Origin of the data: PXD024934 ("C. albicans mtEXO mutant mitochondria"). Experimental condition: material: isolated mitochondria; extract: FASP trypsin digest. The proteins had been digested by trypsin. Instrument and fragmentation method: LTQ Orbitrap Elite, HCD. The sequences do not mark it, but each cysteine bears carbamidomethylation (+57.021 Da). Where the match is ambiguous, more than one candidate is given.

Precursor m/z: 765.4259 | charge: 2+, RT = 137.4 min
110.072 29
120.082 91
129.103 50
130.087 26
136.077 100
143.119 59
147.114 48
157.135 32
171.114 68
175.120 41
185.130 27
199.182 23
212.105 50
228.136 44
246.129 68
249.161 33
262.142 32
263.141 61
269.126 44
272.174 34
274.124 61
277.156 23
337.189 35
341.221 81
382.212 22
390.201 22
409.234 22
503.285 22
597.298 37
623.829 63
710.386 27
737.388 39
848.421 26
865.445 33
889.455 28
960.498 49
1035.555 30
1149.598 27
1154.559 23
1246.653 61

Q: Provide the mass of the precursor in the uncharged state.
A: In daltons, 1528.837, from (m/z − 1.00728) × 2.

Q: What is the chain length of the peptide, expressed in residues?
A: Peptide length = 14 residues.

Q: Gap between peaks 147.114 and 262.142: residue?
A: Gap 115.028: aspartate (D), residue mass 115.027.

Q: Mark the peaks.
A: 147.114 y1+, 262.142 y2+, 390.201 y3+, 503.285 y4+, 737.388 y6+, 865.445 y7+, 1035.555 y9+, 1149.598 y10+, 1246.653 y11+, 623.829 y11++, 171.114 b2+, 129.103 y1-H2O+, 130.087 y1-NH3+, 848.421 y7-NH3+, 143.119 a2+, 212.105 int. PN, 269.126 int. PNG, 382.212 int. LPNG, 120.082 Imm-F

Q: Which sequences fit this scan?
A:
#1 GLLPNGIQSFLQDK - 0.99

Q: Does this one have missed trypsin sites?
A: None.